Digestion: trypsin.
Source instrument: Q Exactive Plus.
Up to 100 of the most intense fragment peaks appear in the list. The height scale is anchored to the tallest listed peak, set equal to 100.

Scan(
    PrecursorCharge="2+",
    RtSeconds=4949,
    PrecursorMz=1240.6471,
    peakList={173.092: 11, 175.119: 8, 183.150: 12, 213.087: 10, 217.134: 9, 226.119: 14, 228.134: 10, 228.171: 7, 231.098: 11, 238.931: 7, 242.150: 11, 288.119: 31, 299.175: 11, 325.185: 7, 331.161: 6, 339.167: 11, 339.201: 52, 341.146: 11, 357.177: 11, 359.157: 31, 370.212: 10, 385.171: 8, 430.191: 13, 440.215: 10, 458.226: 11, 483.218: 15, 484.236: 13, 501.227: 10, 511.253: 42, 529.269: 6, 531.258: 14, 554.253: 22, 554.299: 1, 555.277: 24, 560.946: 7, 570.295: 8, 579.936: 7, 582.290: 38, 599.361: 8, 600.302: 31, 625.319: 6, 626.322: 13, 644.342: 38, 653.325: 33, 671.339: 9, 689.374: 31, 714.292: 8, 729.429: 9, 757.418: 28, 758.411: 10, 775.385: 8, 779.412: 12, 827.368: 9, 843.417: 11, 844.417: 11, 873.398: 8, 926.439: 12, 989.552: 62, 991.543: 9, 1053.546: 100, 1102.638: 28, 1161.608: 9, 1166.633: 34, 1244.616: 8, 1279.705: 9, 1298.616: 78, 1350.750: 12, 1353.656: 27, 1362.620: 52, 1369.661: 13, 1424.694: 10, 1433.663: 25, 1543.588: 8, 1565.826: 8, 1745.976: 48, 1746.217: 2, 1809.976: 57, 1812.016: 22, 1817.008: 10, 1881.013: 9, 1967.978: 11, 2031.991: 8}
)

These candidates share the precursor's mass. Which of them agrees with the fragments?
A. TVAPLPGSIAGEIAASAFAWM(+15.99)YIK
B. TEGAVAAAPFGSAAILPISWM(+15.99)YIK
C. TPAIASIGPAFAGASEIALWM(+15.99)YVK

Selected: B, TEGAVAAAPFGSAAILPISWM(+15.99)YIK.

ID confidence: firm, 99%
Assigned peaks: 213.087 [b2-H2O], 228.134 [internal-GAV], 231.098 [b2], 242.150 [internal-AVA], 288.119 [b3], 299.175 [internal-GAVA], 331.161 [a4], 341.146 [b4-H2O], 357.177 [internal-EGAV], 359.157 [b4], 440.215 [b5-H2O], 458.226 [b5], 511.253 [b6-H2O], 529.269 [b6], 531.258 [internal-PFGSAA], 570.295 [y4], 582.290 [b7-H2O], 600.302 [b7], 653.325 [b8-H2O], 671.339 [b8], 779.412 [y6-CH4SO], 843.417 [y6], 844.417 [y6 M+1], 989.552 [y8-CH4SO], 1053.546 [y8], 1102.638 [y9-CH4SO], 1166.633 [y9], 1279.705 [y10], 1350.750 [y11], 1565.826 [y14], 1745.976 [y16-CH4SO], 1809.976 [y16], 1817.008 [y17-CH4SO], 1881.013 [y17]